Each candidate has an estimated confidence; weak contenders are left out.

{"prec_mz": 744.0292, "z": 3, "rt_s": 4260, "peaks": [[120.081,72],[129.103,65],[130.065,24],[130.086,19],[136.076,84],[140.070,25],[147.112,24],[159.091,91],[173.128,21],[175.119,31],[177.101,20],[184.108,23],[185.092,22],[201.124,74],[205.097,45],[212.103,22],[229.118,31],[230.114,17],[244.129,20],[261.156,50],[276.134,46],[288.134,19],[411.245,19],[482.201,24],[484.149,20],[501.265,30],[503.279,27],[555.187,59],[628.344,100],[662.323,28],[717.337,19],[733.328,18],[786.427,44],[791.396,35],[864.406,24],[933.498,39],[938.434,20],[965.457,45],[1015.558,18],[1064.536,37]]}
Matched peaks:
147.112	y1 +K
261.156	y2 +N
503.279	y4 +LE
1064.536	y9
230.114	b2 +QT
864.406	b15^2
129.103	y1-H2O
130.086	y1-NH3
244.129	y2-NH3
212.103	b2-H2O
733.328	b13-H2O^2
159.091	immonium W
Shortlist:
1. QTWTVQNNGHSVMMLLENK: 90%
Formula: C95H152N28O30S2
Monoisotopic mass: 2229.0671 Da
Error: -0.6 ppm
Intensity explained: 29%
Bonds covered: 5 of 18
Protein: Carbonic anhydrase 4 (CA4, P22748)
Species: Homo sapiens
Observed mass: 2229.066 Da

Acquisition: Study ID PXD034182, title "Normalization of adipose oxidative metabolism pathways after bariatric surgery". The origin of the sample is Homo sapiens. Conditions of this sample: material: subcutaneous abdominal adipose tissue; clinical group: morbid obesity; time: baseline (at surgery). The protein sample was treated with trypsin for digestion. Instrument = Q Exactive HF; fragmentation = HCD.